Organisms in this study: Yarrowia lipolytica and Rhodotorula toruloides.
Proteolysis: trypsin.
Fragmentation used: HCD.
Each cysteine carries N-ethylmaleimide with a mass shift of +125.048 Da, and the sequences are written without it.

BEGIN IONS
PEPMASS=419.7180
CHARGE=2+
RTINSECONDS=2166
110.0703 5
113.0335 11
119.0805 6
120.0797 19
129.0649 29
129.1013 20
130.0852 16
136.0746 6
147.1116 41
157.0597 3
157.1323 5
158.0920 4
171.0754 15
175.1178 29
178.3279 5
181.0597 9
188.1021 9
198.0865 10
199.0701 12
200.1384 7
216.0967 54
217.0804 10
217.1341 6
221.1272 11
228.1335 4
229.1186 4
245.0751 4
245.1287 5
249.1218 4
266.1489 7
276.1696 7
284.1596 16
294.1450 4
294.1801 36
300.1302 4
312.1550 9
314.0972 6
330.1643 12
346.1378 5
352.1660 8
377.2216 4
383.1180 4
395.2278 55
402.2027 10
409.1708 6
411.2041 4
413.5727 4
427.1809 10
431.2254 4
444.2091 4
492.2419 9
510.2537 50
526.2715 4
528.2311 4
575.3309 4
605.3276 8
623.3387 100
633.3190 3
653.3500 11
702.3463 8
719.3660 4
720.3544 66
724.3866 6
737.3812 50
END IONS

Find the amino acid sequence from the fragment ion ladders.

For the precursor at m/z 419.7180 in charge state 2+, the neutral mass is 837.421 Da.

y-ion series, C-terminus onward, starting at 19.018 (water plus a proton):
y1 147.1116: +128.0938 = K
y2 294.1801: +147.0685 = F
y3 395.2278: +101.0477 = T
y4 510.2537: +115.0259 = D
y5 623.3387: +113.0850 = L/I
y6 737.3812: +114.0425 = N
From the last y ion up to MH+: 101.05 = T

From the N-terminus, the b series, with one proton (1.007) as its origin:
b2 216.0967: +215.0894 = perhaps N + T, or Q + S (order unknown)
b4 444.2091: +228.1124 = perhaps D + L/I, or E + V, or M + P (order unknown)
Delta mass, final b ion to full peptide (MH+ minus water): 376.21 = a gap that this step does not resolve

TNLDTFK is the matched peptide, and its calculated mass is 837.423 Da. Telling L from I takes more than these masses.

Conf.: 99%
Matched peaks: y5 (623.3387), y6-NH3 (720.3544), y3 (395.2278), b2 (216.0967), y6 (737.3812), y4 (510.2537), y1 (147.1116), y2 (294.1801), y1-H2O (129.1013), Imm-F (120.0797), y1-NH3 (130.0852), int LDT (330.1643), b2-NH3 (199.0701), int TF-CO (221.1272), b4-NH3 (427.1809), int DT (217.0804), b2-H2O (198.0865), a2 (188.1021), y4-H2O (492.2419), b3-NH3 (312.1550), y5-H2O (605.3276), y2-H2O (276.1696), int NL-CO (200.1384), int TF (249.1218), b4 (444.2091), int LD (229.1186), y6-H2O (719.3660), int NL (228.1335), b5-NH3 (528.2311), precursor-NH3++ (411.2041), y3-H2O (377.2216)